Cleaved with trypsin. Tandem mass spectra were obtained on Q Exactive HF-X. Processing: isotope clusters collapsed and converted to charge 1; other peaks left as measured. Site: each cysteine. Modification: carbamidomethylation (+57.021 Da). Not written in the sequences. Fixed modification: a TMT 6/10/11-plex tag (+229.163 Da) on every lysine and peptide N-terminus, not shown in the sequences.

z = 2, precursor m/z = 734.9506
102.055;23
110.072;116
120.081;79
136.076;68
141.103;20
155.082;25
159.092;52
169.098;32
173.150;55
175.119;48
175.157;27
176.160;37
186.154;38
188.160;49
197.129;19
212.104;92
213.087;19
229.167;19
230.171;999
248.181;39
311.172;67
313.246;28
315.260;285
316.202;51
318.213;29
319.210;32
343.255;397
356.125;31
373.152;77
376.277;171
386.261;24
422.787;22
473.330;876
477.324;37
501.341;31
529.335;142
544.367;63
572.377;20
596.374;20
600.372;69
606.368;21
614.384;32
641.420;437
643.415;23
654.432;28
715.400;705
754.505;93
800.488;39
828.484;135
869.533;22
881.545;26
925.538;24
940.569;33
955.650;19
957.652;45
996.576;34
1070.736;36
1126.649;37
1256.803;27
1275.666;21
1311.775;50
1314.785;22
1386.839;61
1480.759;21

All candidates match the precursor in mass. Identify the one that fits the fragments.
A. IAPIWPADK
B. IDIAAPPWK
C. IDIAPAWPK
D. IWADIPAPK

D

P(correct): 0.99
Fragment annotation: 141.103 PA-CO internal; 159.092 imm W; 169.098 PA internal; 230.171 whole tag; 315.260 a1; 343.255 b1; 373.152 WAD internal; 376.277 y1; 473.330 y2; 501.341 a2; 529.335 b2; 544.367 y3; 572.377 a3; 600.372 b3; 641.420 y4; 715.400 b4; 754.505 y5; 800.488 a5; 828.484 b5; 869.533 y6; 925.538 b6; 940.569 y7; 996.576 b7; 1126.649 y8